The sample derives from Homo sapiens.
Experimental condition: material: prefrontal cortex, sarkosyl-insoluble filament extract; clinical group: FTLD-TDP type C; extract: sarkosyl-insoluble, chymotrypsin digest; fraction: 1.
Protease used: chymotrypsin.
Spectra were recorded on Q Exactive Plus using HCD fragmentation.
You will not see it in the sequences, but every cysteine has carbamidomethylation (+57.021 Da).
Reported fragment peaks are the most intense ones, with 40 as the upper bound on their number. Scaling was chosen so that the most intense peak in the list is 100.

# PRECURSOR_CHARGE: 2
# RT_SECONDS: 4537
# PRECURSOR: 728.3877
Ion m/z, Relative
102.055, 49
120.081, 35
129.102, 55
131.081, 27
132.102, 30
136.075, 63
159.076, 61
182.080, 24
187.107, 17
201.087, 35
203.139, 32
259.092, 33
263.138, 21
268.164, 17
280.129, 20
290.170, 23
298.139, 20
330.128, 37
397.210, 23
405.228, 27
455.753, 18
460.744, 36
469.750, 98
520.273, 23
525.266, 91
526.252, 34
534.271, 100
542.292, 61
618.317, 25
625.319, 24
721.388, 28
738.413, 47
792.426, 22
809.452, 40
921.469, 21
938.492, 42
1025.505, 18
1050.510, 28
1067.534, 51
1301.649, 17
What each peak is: 102.06 Imm-E, 131.08 internal SA-CO, 132.10 y1, 159.08 internal SA, 187.11 internal VS, 201.09 internal AE, 203.14 y2, 259.09 internal EE, 268.16 internal PVA, 290.17 y3, 330.13 internal AEE, 397.21 internal PVAE, 405.23 b8 2+, 460.74 b9-H2O 2+, 469.75 b9 2+, 525.27 b5-NH3, 526.25 internal PVAEE, 534.27 b10 2+, 542.29 b5, 618.32 b12-H2O 2+, 625.32 internal PVAEEV, 721.39 b7-NH3, 738.41 b7, 792.43 b8-NH3, 809.45 b8, 921.47 b9-NH3, 938.49 b9, 1050.51 b10-NH3, 1067.53 b10
Top candidate: QAKDVPVAEEVSAL (confidence 99%)
Modifications: none; Theoretical neutral mass: 1454.7617 Da; Precursor error: -0.6 ppm; Matched intensity: 79%; Cleavages seen: 8 of 13; Taxon: Homo sapiens; Precursor neutral mass: 1454.761 Da; Order not fixed by the main ion series: Q1-V5, P6-V7